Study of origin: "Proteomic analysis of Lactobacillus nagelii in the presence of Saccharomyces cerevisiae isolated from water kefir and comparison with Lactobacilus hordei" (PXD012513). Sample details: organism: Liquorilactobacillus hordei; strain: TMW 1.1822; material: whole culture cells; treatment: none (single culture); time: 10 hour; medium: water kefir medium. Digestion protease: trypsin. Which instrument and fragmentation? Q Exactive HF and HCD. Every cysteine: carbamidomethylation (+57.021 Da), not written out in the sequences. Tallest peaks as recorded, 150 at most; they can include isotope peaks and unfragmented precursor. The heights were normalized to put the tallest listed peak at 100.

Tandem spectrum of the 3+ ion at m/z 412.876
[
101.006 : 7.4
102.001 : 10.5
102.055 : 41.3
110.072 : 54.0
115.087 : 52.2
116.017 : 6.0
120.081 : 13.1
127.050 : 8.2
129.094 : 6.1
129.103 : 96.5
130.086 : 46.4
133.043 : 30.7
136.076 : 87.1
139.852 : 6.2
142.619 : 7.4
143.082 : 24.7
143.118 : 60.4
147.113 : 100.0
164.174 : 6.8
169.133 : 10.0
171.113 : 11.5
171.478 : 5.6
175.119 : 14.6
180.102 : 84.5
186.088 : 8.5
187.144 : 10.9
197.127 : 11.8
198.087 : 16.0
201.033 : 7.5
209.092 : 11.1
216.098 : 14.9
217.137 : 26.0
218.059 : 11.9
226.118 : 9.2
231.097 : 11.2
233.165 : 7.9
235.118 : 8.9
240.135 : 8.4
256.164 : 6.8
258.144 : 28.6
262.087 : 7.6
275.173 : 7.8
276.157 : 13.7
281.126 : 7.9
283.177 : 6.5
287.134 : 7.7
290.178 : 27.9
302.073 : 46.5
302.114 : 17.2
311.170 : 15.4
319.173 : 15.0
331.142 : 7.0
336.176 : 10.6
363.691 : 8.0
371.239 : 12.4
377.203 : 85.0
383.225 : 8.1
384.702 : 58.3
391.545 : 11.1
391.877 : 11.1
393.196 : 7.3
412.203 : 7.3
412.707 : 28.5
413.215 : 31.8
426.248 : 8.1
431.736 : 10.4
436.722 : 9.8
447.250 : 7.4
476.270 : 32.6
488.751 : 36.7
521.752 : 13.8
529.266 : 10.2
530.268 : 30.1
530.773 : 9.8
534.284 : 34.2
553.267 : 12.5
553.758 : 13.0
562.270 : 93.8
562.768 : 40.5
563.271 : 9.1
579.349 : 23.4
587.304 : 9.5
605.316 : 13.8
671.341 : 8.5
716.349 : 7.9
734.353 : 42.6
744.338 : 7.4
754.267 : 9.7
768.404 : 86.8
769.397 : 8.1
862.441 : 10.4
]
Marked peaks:
mz,ion
147.113,y1
276.157,y2
377.203,y3
476.270,y4
605.316,y5
734.353,y6
862.441,y7
431.736,y7++
488.751,y8++
562.270,y9++
129.103,y1-H2O
130.086,y1-NH3
258.144,y2-H2O
180.102,y3-H2O++
587.304,y5-H2O
716.349,y6-H2O
530.268,y9-CH4SO++
553.267,y9-H2O++
553.758,y9-NH3++
197.127,b2-CH4SO
311.170,b3-CH4SO
391.545,parent-CH4SO+++
102.055,imm(E)
391.877,parent-CH4SO+++ iso1
530.773,y9-CH4SO++ iso1
562.768,y9++ iso1
563.271,y9++ iso2
Likeliest peptide: LM(ox)NKEEVTEK
Confidence: 0.99
PTMs: oxidation on M2 | Monoisotopic mass: 1235.6068 Da | Cleavages seen: 9 of 9 | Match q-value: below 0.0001 | Protein: Catabolite control protein A (BSQ49_08320, A0A3Q8CM99) | Location: 309-318 | Organism: Liquorilactobacillus hordei | Observed mass: 1235.606 Da